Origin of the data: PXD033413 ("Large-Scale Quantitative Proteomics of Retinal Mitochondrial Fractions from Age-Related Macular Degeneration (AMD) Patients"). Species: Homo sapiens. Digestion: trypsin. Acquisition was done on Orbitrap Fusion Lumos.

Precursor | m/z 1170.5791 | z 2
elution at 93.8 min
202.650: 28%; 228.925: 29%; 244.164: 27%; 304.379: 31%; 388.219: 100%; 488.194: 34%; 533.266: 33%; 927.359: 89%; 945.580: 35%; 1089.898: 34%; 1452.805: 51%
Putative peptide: ADSDVADDVPVAQETVQVIPGSK (confidence 0.60)
Precursor neutral mass: 2339.144 Da
Peak annotations:
- 388.219: y4+
- 1452.805: y14+
- 488.194: b5+